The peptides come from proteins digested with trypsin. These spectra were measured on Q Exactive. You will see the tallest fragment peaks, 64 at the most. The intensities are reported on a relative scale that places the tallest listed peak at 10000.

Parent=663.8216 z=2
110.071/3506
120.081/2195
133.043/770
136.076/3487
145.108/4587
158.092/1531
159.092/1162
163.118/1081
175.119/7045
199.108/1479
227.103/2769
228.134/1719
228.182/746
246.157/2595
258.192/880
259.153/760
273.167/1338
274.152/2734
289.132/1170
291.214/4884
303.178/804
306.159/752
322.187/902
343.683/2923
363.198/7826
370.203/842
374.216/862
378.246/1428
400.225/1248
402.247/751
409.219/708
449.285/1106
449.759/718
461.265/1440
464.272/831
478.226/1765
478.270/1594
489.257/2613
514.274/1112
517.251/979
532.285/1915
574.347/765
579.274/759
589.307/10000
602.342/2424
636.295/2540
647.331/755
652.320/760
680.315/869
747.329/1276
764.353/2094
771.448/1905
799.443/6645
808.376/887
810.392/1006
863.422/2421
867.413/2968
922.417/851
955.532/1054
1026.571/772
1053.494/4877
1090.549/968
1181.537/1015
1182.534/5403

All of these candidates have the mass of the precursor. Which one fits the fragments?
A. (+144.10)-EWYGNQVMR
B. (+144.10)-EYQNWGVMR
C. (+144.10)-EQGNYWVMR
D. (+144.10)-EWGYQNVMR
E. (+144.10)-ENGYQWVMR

Option D: (+144.10)-EWGYQNVMR.

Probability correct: 99%
Peaks accounted for: 136.076 immonium Y; 145.108 cleaved tag; 158.092 y1-NH3; 159.092 immonium W; 175.119 y1; 246.157 a1; 274.152 b1; 289.132 y2-NH3; 306.159 y2; 489.257 a3; 517.251 b3; 647.331 y5; 652.320 a4; 680.315 b4; 808.376 b5; 810.392 y6; 867.413 y7; 922.417 b6; 1053.494 y8